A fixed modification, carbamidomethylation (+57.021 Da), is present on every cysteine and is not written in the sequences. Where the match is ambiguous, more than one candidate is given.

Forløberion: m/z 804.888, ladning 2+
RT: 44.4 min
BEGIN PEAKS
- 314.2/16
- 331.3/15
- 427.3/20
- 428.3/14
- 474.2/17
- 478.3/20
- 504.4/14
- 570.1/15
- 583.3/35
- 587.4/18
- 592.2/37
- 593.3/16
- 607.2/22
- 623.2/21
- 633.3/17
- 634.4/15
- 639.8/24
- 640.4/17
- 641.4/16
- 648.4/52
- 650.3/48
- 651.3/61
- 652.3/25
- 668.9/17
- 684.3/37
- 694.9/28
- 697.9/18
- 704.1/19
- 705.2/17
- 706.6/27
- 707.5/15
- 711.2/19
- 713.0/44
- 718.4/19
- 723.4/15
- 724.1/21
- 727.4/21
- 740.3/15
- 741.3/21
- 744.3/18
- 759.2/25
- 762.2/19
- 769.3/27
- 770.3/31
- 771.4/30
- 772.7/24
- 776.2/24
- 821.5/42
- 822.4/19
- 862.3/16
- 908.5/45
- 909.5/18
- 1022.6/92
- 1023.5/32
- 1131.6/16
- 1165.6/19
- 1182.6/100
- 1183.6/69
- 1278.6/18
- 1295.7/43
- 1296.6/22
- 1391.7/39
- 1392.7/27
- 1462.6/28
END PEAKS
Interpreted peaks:
- b(3), 314.2
- y(3), 331.3
- b(4), 427.3
- y(4), 478.3
- b(5), 587.4
- y(5) or y(10)^2+, 592.2
- y(11)^2+, 648.4
- b(6)-NH3, 684.3
- y(6), 706.6
- y(6) 13C, 707.5
- y(12)^2+, 713.0
- y(7), 821.5
- y(7) 13C, 822.4
- y(8), 908.5
- y(8) 13C, 909.5
- y(9), 1022.6
- y(9) 13C, 1023.5
- b(10), 1131.6
- y(10)-NH3, 1165.6
- y(10), 1182.6
- y(10) 13C, 1183.6
- b(11), 1278.6
- y(11), 1295.7
- y(11) 13C, 1296.6
- b(12), 1391.7
- b(12) 13C, 1392.7
- b(13), 1462.6
Hits:
1. AIEICNSDNNFIAK (0.99)
Modified residues: only the fixed ones
Molecular formula: C68H109N19O24S
Calculated monoisotopic mass: 1607.7614 Da
Explained intensity: 53%
Bonds covered: 11 of 13
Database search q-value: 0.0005
Protein: Carboxypeptidase (TCDM_09013, V5B6G6)

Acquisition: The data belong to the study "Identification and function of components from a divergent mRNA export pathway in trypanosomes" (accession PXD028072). Organism of origin: Trypanosoma cruzi Dm28c. Conditions of this sample: strain: Dm28c; genotype: wild type. Proteins were cut into peptides with trypsin. MS instrument: LTQ Orbitrap XL ETD. Low-resolution MS/MS; allow 0.5 m/z on fragment masses.